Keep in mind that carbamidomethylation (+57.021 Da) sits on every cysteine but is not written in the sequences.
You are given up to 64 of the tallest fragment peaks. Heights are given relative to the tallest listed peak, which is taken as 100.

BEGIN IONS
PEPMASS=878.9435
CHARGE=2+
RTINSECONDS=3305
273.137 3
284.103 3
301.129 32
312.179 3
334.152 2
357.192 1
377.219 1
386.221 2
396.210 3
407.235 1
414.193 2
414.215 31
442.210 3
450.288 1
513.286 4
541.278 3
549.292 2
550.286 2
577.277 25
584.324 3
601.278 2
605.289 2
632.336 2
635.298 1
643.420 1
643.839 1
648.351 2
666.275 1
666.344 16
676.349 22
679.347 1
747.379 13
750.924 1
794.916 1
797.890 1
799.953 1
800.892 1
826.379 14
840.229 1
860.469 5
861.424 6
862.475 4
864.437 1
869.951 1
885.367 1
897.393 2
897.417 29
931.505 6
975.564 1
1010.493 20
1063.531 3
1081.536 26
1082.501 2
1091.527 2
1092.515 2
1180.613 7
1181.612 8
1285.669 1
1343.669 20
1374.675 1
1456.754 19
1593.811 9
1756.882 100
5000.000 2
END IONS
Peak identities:
312.179 → y2 +HR
666.344 → y5 +PWA
826.379 → y6 +C
897.417 → y7 +A
1010.493 → y8 +L
1081.536 → y9 +A
541.278 → y9^2
1180.613 → y10 +V
1343.669 → y11 +Y
1456.754 → y12 +I
1593.811 → y13 +H
301.129 → b2 +YH
414.215 → b3 +I
577.277 → b4 +Y
676.349 → b5 +V
747.379 → b6 +A
860.469 → b7 +L
931.505 → b8 +A
1091.527 → b9 +C
1374.675 → b11 +PW
273.137 → a2
386.221 → a3
648.351 → a5
1756.882 → precursor
442.210 → LACP internal
513.286 → HIYV internal
1181.612 → y10+i
Possible identities: {"YHIYVALACPWAHR": 0.65, "YHLYVALACPWAHR": 0.35}
The I/L forms fit the peaks equally well.

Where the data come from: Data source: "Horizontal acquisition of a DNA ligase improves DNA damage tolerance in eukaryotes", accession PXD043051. Origin (species): Adineta vaga. The sample: material: whole animal soluble protein extract. The protein sample was treated with trypsin for digestion. Measured on timsTOF Pro.